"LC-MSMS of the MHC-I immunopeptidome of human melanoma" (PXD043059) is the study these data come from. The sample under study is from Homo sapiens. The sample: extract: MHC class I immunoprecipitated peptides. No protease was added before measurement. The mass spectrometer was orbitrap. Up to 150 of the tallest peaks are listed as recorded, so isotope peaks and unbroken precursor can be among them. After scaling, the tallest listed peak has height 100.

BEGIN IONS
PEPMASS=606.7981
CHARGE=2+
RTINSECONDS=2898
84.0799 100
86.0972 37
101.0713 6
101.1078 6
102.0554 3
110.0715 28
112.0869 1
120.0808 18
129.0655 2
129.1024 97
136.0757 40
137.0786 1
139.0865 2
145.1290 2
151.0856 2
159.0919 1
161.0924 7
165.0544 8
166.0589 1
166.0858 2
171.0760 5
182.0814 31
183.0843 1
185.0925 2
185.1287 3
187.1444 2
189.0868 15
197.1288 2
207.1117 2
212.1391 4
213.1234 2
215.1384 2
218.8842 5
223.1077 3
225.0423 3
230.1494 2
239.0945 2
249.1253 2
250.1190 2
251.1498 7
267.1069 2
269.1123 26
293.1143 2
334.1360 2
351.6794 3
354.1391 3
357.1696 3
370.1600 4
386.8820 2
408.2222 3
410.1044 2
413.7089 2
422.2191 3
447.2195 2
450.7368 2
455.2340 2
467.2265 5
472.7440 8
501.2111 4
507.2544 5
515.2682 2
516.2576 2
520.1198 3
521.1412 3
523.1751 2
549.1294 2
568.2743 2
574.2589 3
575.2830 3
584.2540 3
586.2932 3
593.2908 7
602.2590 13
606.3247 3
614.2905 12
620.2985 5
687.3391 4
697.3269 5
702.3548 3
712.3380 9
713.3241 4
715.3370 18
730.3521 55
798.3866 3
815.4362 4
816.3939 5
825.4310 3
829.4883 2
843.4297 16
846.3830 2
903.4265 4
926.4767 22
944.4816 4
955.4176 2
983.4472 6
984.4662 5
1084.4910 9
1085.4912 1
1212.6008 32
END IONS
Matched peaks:
mz,ion
182.0814,y1
269.1123,y2
370.1600,y3
620.2985,y5
983.4472,y8
1084.4910,y9
230.1494,b2
593.2908,b5
730.3521,b6
843.4297,b7
422.2191,b7^2
944.4816,b8
472.7440,b8^2
516.2576,b9^2
212.1391,b2-H2O
213.1234,b2-NH3
447.2195,b4-NH3
575.2830,b5-H2O
712.3380,b6-H2O
713.3241,b6-NH3
357.1696,b6-NH3^2
825.4310,b7-H2O
413.7089,b7-NH3^2
926.4767,b8-H2O
507.2544,b9-H2O^2
101.1078,a1
702.3548,a6
815.4362,a7
161.0924,int(TS-CO)
171.0760,int(TS-H2O)
187.1444,int(LT-CO)
189.0868,int(TS)
197.1288,int(LT-H2O)
215.1384,int(LT)
251.1498,int(HL)
267.1069,int(EH)
354.1391,int(SEH)
467.2265,int(SEHL)
501.2111,int(FSEH)
84.0799,imm(K-NH3)
86.0972,imm(L/I)
102.0554,imm(E)
110.0715,imm(H)
120.0808,imm(F)
136.0757,imm(Y)
137.0786,imm(Y) iso1
183.0843,y1 iso1
1085.4912,y9 iso1
Peptide candidates:
1. KTFSEHLTSY (prob. 0.99)
Calculated monoisotopic mass: 1211.5823 Da; Mass error: -0.5 ppm; Bonds covered: 7 of 9; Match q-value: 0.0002; Taxon: Homo sapiens; Precursor neutral mass: 1211.582 Da; Order taken from the database: F3-E5